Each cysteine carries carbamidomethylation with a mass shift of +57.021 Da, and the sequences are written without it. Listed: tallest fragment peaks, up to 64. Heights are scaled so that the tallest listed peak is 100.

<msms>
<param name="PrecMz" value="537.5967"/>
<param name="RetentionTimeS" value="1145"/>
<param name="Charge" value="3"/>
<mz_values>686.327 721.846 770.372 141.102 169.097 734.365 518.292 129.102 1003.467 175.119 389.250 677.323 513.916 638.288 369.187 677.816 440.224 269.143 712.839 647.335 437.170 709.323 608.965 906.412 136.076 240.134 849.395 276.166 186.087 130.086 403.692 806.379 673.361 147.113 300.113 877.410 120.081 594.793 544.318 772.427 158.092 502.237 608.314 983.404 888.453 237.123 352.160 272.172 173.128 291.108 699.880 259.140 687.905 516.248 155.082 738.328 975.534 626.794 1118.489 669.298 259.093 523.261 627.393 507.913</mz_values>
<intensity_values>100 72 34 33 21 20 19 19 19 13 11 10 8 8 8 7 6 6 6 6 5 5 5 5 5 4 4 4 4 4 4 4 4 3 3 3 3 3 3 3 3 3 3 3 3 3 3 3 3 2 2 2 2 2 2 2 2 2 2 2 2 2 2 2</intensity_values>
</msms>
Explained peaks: 686.327 y(12)²⁺ | 721.846 y(13)²⁺ | 770.372 y(14)²⁺ | 141.102 a(2) | 169.097 b(2) | 734.365 y(6) | 518.292 y(4) | 1003.467 y(9) | 175.119 y(1) | 389.250 y(3) | 677.323 y(12)-H2O²⁺ | 513.916 y(14)³⁺ | 638.288 int(PRDPGD) | 369.187 int(PRD) | 677.816 y(12)-NH3²⁺ | 440.224 int(APRD) | 712.839 y(13)-H2O²⁺ | 647.335 y(5) | 906.412 y(8) | 240.134 b(3) | 849.395 y(7) | 276.166 y(2) | 877.410 b(9) | 158.092 y(1)-NH3 | 502.237 y(9)²⁺ | 608.314 b(6) | 259.140 y(2)-NH3 | 155.082 int(PG) | 1118.489 y(10) | 259.093 int(EE) | 523.261 int(PRDPG)
First choice: APAPRDPGDSEELTR (confidence 0.99)
PTMs: none | Elemental formula: C66H107N21O26 | Theoretical neutral mass: 1609.7696 Da | Mass error: -0.8 ppm | Source protein: Uncharacterized protein C1orf198 (C1orf198, Q9H425) | Protein positions: 79-93 | Protein's organism: Homo sapiens | Measured neutral mass: 1609.768 Da | Stretches of unproven order: P4-R5

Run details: Species: Homo sapiens. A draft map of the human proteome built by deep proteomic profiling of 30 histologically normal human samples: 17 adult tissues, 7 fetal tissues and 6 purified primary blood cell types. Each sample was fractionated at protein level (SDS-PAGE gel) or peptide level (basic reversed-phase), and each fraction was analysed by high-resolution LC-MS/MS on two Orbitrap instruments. The digesting enzyme was trypsin. Peptides were fragmented with HCD.